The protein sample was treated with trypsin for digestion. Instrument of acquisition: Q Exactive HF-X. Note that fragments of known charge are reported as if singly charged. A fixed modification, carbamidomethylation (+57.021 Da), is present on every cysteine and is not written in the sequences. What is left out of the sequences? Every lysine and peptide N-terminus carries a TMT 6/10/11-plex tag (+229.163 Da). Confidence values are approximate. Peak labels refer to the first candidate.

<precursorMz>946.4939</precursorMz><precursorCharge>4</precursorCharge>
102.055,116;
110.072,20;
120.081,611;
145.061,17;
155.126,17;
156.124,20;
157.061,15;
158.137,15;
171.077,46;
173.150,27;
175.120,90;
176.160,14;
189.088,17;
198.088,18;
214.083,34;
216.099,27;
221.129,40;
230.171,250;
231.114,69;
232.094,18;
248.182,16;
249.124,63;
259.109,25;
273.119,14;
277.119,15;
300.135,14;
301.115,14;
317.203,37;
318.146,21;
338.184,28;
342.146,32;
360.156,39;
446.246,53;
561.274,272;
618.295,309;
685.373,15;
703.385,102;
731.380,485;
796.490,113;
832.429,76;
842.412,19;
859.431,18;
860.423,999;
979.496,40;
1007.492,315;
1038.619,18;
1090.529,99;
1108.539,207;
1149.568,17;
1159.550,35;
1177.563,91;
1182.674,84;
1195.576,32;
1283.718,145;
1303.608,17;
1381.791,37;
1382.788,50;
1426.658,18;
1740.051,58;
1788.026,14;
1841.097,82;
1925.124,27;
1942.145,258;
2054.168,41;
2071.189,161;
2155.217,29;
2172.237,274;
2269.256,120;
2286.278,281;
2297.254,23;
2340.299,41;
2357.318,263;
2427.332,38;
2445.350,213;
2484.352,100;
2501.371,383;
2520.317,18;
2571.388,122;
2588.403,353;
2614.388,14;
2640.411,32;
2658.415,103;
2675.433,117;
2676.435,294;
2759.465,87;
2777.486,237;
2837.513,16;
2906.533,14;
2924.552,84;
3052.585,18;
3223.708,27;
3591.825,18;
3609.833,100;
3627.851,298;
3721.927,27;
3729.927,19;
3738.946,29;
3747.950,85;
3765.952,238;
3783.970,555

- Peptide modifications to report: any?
  Yes. Modification list: deamidation on N3.

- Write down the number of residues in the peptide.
  Its length is 29 residues.

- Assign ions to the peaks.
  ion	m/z
b6	860.423
imm F	120.081
b5	731.380
y19	2501.371
y20	2588.403
b7	1007.492
b4	618.295
y21 isotope	2676.435
y16	2286.278
y15	2172.237
b3	561.274
y17	2357.318
y13	1942.145
tag ion	230.171
b8	1108.539
y14	2071.189
y9	1283.718
y20-NH3	2571.388
y16-NH3	2269.256
y21	2675.433
imm E	102.055
y4	796.490
y21-NH3	2658.415
a5	703.385
y19-NH3	2484.352
b8-H2O	1090.529
b9-H2O	1177.563
y1	175.120
y22-NH3	2759.465
y8	1182.674
y12	1841.097
a6	832.429
FT-H2O internal	231.114
FT internal	249.124
y11	1740.051
b2	446.246
y10	1382.788
TS-H2O internal	171.077
y14-NH3	2054.168
y17-NH3	2340.299
a7	979.496
FT-CO internal	221.129
y18-NH3	2427.332
b1	317.203
SSG-H2O internal	214.083
b9	1195.576
y15-NH3	2155.217
y2	338.184
NT internal	216.099
y13-NH3	1925.124
EF-H2O internal	259.109
b6-H2O	842.412
b12	1426.658
y6	1038.619
b28-NH3	3591.825
y24	3052.585
NT-H2O internal	198.088
SSG internal	232.094
TS internal	189.088
SG internal	145.061
EF internal	277.119
y23-NH3	2906.533
SAN internal	273.119

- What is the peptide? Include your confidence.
  * SEN(deam)GLEFTSSGSANTETTKVTGSLETKYR [0.99]